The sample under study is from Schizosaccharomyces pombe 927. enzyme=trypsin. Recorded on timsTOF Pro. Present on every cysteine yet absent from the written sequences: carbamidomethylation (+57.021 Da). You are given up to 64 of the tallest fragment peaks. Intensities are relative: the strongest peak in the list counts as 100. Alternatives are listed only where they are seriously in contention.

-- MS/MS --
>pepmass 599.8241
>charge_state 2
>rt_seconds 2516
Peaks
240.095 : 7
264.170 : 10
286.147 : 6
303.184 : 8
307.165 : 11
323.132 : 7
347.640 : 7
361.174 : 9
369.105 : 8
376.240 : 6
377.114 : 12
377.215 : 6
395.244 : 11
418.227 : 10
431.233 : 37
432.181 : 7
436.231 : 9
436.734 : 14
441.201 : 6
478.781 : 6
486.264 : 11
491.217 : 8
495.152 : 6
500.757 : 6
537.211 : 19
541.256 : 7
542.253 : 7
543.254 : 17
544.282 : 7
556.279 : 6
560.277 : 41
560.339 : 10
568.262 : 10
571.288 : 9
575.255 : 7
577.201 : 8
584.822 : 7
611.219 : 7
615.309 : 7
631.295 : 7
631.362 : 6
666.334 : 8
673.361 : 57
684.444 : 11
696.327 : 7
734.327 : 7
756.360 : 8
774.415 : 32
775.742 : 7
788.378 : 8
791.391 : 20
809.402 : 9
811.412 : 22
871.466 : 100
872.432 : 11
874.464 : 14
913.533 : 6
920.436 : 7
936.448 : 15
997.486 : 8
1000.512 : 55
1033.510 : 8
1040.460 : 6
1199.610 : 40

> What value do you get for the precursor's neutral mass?
Subtract 1.00728 from the m/z and multiply the result by 2: 1197.634 Da.

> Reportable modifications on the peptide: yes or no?
No modification to report.

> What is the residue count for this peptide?
Number of residues: 10.

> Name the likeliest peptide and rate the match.
VVEPTIEQQR (confidence 0.99)

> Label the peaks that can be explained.
y3 431.233
y4 560.277
y5 673.361
y6 774.415
y7 871.466
y7(2+) 436.231
y8 1000.512
y8(2+) 500.757
y2-NH3 286.147
y4-NH3 543.254